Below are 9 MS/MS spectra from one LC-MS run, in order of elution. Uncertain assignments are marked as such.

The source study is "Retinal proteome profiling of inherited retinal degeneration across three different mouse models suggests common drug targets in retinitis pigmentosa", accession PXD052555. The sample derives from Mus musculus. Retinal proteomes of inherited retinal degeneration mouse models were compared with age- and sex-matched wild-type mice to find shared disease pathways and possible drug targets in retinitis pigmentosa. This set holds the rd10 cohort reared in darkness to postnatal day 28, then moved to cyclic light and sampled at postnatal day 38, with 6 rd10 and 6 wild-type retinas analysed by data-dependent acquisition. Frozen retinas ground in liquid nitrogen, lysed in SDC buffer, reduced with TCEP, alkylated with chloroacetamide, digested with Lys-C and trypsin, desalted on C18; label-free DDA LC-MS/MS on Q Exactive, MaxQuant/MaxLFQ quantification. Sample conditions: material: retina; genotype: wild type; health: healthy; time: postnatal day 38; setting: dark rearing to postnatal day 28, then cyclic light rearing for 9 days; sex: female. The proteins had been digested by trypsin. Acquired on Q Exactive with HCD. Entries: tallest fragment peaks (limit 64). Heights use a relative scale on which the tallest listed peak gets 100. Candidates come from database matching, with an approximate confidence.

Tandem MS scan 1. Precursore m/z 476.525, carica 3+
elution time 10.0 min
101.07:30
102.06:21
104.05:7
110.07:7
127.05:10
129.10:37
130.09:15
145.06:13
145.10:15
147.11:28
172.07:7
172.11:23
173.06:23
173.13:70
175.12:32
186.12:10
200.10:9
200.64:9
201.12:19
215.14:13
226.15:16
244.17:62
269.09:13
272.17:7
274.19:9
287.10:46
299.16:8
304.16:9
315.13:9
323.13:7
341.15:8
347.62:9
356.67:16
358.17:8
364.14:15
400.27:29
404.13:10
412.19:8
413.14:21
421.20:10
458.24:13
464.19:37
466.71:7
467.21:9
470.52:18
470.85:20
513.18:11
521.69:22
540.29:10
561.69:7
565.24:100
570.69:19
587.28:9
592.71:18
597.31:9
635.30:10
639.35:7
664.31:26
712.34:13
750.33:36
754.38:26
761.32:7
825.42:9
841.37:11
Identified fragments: y1 +K = 147.11, y2 +P = 244.17, b5 = 587.28, b10^2 = 592.71, y1-18 = 129.10, y1-17 = 130.09, y2-18 = 226.15, precursor-18^3 = 470.52, precursor-17^3 = 470.85, immonium E = 102.06
Putative peptide: RTAEEEDEADPK with a calcium ion in place of two protons (+37.947 Da); the site is not settled
Estimated probability: 40%

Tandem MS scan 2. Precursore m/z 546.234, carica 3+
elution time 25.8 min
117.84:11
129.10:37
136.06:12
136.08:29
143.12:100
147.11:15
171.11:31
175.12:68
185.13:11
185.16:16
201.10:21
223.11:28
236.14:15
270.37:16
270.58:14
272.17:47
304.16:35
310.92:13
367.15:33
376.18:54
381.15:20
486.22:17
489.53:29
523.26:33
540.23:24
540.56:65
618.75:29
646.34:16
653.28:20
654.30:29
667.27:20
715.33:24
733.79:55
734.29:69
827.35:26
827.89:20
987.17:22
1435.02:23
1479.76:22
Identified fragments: y1 +R = 175.12, y2 +E = 304.16, y10^2 = 618.75, y12^2 +TE = 733.79, y12^3 = 489.53, b2 +AV = 171.11, b12^2 = 667.27, a2 = 143.12, precursor-18^3 = 540.23, precursor-17^3 = 540.56, y12^2 isotope = 734.29
Putative peptide: AVTEQGHELSNEER with a calcium ion in place of two protons (+37.947 Da); the site is not settled
Estimated probability: 40%

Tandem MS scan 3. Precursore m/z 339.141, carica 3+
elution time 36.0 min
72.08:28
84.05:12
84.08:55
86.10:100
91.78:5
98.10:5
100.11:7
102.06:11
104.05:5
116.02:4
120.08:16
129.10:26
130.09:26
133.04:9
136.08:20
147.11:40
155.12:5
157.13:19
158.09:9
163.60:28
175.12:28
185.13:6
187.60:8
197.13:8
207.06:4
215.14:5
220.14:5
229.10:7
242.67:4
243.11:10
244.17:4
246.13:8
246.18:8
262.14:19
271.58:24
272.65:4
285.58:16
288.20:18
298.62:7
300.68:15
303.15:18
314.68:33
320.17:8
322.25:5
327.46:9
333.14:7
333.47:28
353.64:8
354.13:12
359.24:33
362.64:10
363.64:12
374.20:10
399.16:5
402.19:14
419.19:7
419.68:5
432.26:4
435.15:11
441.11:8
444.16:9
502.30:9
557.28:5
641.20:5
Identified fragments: y1 +K = 147.11, y2 +D = 262.14, b3 +C[+57.0215]IE[+37.9469] = 441.11, b5 +EA = 641.20, y1-18 = 129.10, y1-17 = 130.09, y5-18 = 557.28, y6-18^2 = 362.64, y7-18^2 = 419.19, y7-17^2 = 419.68, a1 = 133.04, a2 = 246.13, precursor-18^3 = 333.14, precursor-17^3 = 333.47, immonium E-18 = 84.05, immonium K-17 = 84.08, immonium L/I = 86.10, immonium E = 102.06
Putative peptide: C[+57.0215]IEEAIDK with a calcium ion in place of two protons (+37.947 Da); the site is not settled
Estimated probability: 90%

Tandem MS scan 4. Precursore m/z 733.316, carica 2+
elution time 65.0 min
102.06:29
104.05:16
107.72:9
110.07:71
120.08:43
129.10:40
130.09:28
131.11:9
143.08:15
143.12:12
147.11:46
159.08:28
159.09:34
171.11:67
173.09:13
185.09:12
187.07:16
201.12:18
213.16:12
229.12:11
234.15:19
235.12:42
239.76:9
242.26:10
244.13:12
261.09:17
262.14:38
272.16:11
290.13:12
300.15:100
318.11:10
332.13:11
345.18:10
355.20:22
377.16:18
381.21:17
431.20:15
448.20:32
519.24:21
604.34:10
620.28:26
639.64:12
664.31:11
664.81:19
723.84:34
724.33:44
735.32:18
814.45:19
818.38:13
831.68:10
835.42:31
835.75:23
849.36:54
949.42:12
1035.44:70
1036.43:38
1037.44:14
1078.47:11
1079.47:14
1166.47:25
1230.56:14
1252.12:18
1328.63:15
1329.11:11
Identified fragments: y1 +K = 147.11, y2 +D = 262.14, y3 +D = 377.16, y4 +A = 448.20, y5 +A = 519.24, y6 +T = 620.28, y7 +N[+0.9840] = 735.32, y8 +N = 849.36, y9 +W = 1035.44, y10 +M = 1166.47, b2 +LG = 171.11, b3 +E = 300.15, b4 +M = 431.20, y1-18 = 129.10, y1-17 = 130.09, y2-18 = 244.13, a2 = 143.12, a3 = 272.16, int AA = 143.08, int GE-28 = 159.08, int TA = 173.09, int GE = 187.07, int EM = 261.09, int GEM = 318.11, immonium E = 102.06, immonium M = 104.05, immonium W = 159.09
Putative peptide: LGEMWNN[+0.9840]TAADDK
Estimated probability: 90%
Lower-ranked matches: LGEMWN[+0.9840]NTAADDK (confidence 5%)

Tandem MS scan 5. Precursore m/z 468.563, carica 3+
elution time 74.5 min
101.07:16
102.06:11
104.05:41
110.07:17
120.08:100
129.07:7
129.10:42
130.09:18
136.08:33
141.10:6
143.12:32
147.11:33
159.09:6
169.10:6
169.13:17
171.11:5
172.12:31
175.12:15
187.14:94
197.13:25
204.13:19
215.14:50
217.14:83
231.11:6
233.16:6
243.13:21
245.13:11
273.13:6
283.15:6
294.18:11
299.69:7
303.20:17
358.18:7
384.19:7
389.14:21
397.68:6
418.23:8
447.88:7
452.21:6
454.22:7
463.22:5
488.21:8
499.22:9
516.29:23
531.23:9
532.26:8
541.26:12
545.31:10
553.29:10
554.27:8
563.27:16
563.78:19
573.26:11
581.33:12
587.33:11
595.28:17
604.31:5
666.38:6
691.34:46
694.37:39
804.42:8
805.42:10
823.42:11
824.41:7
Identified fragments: y1 +K = 147.11, y4 +GM[+15.9949]T = 452.21, y5^2 +I = 283.15, y9^2 = 488.21, y11^2 +TI = 595.28, b2 +TL = 215.14, y1-18 = 129.10, y1-17 = 130.09, y6-18 = 604.31, y11-64^2 = 563.27, b2-18 = 197.13, a2 = 187.14, immonium M = 104.05, y11-64^2 isotope = 563.78
Putative peptide: TLTIVDTGIGM[+15.9949]TK, carrying a calcium ion in place of two protons (+37.947 Da) at an undetermined site
Estimated probability: 20%
Lower-ranked matches: TLTLVDTGIGM[+15.9949]TK, carrying a calcium ion in place of two protons (+37.947 Da) at an undetermined site (confidence 20%)

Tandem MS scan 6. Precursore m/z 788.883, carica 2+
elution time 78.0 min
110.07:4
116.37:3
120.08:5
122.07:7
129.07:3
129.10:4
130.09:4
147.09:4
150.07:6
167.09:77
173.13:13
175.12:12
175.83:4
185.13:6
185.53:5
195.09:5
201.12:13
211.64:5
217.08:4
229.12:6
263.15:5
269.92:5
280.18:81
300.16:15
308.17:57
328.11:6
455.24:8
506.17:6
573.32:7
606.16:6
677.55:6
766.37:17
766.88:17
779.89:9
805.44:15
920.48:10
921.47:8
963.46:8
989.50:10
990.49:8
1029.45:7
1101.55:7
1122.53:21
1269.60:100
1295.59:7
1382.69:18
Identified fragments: y1 +R = 175.12, y7 = 805.44, y8 +D = 920.48, y10 +SD = 1122.53, y11 +F = 1269.60, y12 +I = 1382.69, b1 +[+57.0215]-H = 195.09, b2 +I = 308.17, b3 +F = 455.24, a1 = 167.09, a2 = 280.18, precursor-18^2 = 779.89, int SE = 217.08, immonium H = 110.07, immonium F = 120.08
Putative peptide: [+57.0215]-HIFSDDSSELTIR
Estimated probability: 50%
Lower-ranked matches: H[+57.0215]IFSDDSSELTIR (confidence 40%)

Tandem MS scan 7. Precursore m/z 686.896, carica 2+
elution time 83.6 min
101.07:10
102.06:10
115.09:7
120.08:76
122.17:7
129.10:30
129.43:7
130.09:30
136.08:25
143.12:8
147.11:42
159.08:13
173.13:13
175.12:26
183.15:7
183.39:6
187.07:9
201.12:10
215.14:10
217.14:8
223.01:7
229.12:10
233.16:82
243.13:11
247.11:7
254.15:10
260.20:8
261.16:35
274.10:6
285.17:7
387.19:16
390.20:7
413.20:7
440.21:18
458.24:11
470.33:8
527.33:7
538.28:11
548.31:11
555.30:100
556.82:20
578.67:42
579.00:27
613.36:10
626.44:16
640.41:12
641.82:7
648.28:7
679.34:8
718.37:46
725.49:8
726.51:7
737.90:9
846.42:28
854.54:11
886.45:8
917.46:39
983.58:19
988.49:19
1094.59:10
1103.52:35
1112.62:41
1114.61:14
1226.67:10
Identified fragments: y1 +K = 147.11, y2 +L = 260.20, y4 +PL = 470.33, y5 +R = 626.44, y6 +V = 725.49, y7 +E = 854.54, y8 +E = 983.58, y9 +E = 1112.62, y9^2 = 556.82, y10^2 +L = 613.36, b2 +FL = 261.16, b3 +E = 390.20, b5 +EE = 648.28, b10 = 1226.67, y1-18 = 129.10, y1-17 = 130.09, y9-18 = 1094.59, y9-17^2 = 548.31, a2 = 233.16, immonium E = 102.06, immonium F = 120.08
Putative peptide: FLEEEVRPLLK
Estimated probability: 99%

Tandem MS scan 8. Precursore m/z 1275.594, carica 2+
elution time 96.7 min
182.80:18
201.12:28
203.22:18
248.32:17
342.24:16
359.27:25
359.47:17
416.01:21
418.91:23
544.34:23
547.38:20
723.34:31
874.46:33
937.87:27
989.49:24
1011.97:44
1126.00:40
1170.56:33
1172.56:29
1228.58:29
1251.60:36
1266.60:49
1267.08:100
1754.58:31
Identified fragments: y3 +VLK = 359.27, y5 +NA = 544.34, y8 +SQD = 874.46, y9 +D = 989.49, y11 +FD = 1251.60, y20^2 = 1126.00, b2 +SI = 201.12, b7 = 723.34, b11 = 1170.56, y3-17 = 342.24, precursor-18^2 = 1266.60, precursor-17^2 = 1267.08
Putative peptide: SIVNN[+0.9840]GHSFNVEFDDSQDNAVLK
Estimated probability: 75%
Lower-ranked matches: SIVN[+0.9840]NGHSFNVEFDDSQDNAVLK (confidence 10%)

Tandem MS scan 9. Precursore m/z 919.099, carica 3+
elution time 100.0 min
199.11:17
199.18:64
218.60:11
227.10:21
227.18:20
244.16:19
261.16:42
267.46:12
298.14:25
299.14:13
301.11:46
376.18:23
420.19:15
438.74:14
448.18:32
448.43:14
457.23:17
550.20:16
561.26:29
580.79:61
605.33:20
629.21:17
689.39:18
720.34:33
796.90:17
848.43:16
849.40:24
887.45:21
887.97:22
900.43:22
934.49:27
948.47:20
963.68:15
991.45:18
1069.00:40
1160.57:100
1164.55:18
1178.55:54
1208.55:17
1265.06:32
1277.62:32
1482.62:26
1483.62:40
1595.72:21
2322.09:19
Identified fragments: y2 +NK = 261.16, y3 +D = 376.18, y6 +LTV = 689.39, y9 +GTS = 934.49, y11 +PE = 1160.57, y11^2 = 580.79, y15^2 = 796.90, y23^2 = 1265.06, b2 +LI = 227.18, b4 +DD = 457.23, b13 = 1482.62, b14 +L = 1595.72, a2 = 199.18, int EPA = 298.14, b13 isotope = 1483.62
Putative peptide: LIDDYGVEEEPAELPEGTSLTVDNK, carrying a sodium ion in place of a proton (+21.982 Da) at an undetermined site
Estimated probability: 40%